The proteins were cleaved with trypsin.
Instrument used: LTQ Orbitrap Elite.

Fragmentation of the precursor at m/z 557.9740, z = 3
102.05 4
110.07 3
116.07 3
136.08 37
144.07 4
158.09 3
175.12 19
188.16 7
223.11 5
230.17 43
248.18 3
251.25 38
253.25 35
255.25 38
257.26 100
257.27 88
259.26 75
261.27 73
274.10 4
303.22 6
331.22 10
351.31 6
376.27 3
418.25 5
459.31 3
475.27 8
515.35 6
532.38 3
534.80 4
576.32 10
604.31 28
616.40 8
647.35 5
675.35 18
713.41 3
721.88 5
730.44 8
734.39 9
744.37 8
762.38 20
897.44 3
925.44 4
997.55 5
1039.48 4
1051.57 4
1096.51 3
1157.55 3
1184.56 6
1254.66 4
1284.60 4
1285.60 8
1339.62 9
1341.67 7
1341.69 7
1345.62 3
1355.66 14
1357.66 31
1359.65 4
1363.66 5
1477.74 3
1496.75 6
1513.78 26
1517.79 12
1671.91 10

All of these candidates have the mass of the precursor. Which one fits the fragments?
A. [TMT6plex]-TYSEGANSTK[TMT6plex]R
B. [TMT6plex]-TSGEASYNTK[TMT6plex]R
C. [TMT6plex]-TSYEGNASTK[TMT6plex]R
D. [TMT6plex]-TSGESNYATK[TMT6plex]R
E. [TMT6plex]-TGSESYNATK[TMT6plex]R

Answer: B

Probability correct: 0.99
Fragment matches: 102.05 = immonium E, 136.08 = immonium Y, 158.09 = y(1)-NH3, 175.12 = y(1), 230.17 = intact tag, 274.10 = SGE internal, 303.22 = a(1), 331.22 = b(1), 418.25 = b(2), 475.27 = b(3), 515.35 = y(2)-NH3, 532.38 = y(2), 534.80 = y(7)++, 576.32 = a(4), 604.31 = b(4), 616.40 = y(3)-NH3, 647.35 = a(5), 675.35 = b(5), 730.44 = y(4)-NH3, 734.39 = a(6), 744.37 = b(6)-H2O, 762.38 = b(6), 897.44 = a(7), 925.44 = b(7), 997.55 = y(6), 1039.48 = b(8), 1051.57 = y(7)-NH3, 1254.66 = y(9), 1341.69 = y(10), 1671.91 = p